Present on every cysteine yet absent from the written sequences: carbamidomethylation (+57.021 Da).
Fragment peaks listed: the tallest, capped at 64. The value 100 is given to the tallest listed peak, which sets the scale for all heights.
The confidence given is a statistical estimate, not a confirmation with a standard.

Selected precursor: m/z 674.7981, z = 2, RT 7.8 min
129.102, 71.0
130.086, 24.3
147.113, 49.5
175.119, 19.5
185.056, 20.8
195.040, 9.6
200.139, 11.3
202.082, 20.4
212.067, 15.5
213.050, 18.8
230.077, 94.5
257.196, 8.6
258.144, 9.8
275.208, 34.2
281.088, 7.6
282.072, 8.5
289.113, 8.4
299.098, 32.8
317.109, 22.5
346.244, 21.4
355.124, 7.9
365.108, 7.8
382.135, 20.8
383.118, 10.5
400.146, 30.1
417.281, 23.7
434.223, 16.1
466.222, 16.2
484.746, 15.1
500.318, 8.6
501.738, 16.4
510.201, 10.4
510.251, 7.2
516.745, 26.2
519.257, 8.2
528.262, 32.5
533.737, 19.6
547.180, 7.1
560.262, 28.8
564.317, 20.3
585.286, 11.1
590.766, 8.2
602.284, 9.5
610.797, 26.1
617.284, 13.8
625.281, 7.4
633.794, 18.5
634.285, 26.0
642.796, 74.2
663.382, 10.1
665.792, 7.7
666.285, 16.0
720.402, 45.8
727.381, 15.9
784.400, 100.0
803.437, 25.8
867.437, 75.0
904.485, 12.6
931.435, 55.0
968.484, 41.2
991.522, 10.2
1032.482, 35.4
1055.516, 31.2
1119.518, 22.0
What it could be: {"DNSTM[Oxidation]GYM[Oxidation]AAKK": "very strong"}
Modified residues: oxidation on M5 and oxidation on M8 | Molecular formula: C54H89N15O21S2 | Explained intensity: 79% | Species: Homo sapiens | Observed mass: 1347.582 Da | Order not shown by the fragments: none
Fragment ions:
ion	m/z
y7	784.400
b2	230.077
y8-64	867.437
prec-64^2+	642.796
y1-18	129.102
y8	931.435
y1	147.113
y7-64	720.402
y9-64	968.484
y9	1032.482
y2	275.208
b3-18	299.098
y10-64^2+	528.262
y10-64	1055.516
b4-18	400.146
y10^2+	560.262
y9^2+	516.745
y1-17	130.086
y4	417.281
b3	317.109
y10	1119.518
y3	346.244
a2	202.082
y5	564.317
b2-17	213.050
y8^2+	466.222
y8-64^2+	434.223
prec-17^2+	666.285
y6	727.381
b2-18	212.067
y9-64^2+	484.746
y11^2+	617.284
int(AK)	200.139
y11-64^2+	585.286
y6-64	663.382
y2-18	257.196
y5-64	500.318
a3	289.113
prec-18^2+	665.792
b5-18	547.180

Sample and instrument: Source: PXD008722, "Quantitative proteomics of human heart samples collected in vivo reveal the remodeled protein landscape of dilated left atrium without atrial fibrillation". Sampled organism(s): Homo sapiens. Recorded for this sample: material: right atrium biopsy; clinical group: mitral valve regurgitation; fraction: 2. Digested with trypsin. Which instrument and fragmentation? Q Exactive and HCD.